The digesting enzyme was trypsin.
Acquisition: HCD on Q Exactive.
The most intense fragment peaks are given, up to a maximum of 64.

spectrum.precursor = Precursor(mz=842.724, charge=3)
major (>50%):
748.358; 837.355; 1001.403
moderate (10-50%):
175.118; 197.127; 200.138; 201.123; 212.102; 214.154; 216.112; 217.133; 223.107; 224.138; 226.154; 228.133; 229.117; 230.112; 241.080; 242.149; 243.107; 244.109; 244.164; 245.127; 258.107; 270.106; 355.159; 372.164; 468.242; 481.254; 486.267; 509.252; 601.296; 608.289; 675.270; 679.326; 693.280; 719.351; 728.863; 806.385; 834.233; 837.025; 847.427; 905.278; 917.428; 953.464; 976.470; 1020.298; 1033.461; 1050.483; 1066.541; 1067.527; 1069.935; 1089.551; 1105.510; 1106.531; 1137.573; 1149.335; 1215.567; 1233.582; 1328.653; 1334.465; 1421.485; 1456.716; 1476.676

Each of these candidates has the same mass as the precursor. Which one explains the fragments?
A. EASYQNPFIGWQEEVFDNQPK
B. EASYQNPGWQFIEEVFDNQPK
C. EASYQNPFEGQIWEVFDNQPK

EASYQNPFIGWQEEVFDNQPK, listed as A.

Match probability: 0.99
Fragment annotation:
226.154	y2-H2O
244.164	y2
270.106	b3-H2O
372.164	internal-GWQ
486.267	y4
601.296	y5
608.289	y10-H2O^2+
675.270	b6-H2O
693.280	b6
748.358	y6
847.427	y7
917.428	y15^2+
976.470	y8
1033.461	b9-NH3
1050.483	b9
1105.510	y9
1215.567	y10-H2O
1233.582	y10
1476.676	y12